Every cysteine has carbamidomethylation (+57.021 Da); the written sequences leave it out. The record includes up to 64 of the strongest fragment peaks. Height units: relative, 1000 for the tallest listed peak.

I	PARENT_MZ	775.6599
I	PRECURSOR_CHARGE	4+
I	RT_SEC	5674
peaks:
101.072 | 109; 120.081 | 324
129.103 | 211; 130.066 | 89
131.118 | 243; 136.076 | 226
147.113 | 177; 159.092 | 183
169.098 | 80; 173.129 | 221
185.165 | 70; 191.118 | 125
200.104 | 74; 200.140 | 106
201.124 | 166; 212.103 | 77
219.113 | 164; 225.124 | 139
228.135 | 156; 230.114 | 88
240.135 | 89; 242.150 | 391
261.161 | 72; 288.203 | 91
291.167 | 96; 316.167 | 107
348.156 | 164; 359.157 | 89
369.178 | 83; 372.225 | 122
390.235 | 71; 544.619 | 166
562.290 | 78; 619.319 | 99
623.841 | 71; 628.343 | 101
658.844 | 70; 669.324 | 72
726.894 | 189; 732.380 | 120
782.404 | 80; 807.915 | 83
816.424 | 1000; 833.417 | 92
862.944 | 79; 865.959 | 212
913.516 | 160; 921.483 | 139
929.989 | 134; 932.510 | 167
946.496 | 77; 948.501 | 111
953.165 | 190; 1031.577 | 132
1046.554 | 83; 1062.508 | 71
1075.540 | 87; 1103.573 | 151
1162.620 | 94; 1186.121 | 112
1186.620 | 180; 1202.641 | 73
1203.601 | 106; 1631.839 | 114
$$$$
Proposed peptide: LQTQEKPNTTVQVPAFLQELVDRDNSK isolated at M+1
ID confidence: 0.90
Modified residues: none
Chemical formula: C134H220N38O46
Monoisotopic mass: 3097.6044 Da
Share of listed intensity explained: 64%
Cleavages seen: 13 of 26
Peak assignments:
147.11 y1
619.32 y5
833.42 y7
946.50 y8
316.17 y8^3+
1075.54 y9
1203.60 y10
658.84 y11^2+
732.38 y12^2+
1631.84 y14
816.42 y14^2+
544.62 y14^3+
865.96 y15^2+
929.99 y16^2+
1186.12 y21^2+
953.17 y25^3+
242.15 b2
129.10 y1-18
807.92 y14-17^2+
225.12 b2-17
921.48 b8-18
562.29 b10-18^2+
169.10 int PA
173.13 int TV-28
191.12 int AF-28
200.14 int VQ-28
201.12 int TV
212.10 int PN
219.11 int AF
228.14 int VQ
230.11 int QT
261.16 int FL
359.16 int TQE
101.07 imm. Q
120.08 imm. F
1186.62 y21^2+ 13C

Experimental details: The biological material was derived from Homo sapiens. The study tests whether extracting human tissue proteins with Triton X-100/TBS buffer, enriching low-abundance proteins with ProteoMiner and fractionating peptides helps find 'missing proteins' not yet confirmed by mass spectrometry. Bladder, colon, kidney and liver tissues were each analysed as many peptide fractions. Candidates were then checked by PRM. Cleaved with trypsin. Fragmentation was done with HCD.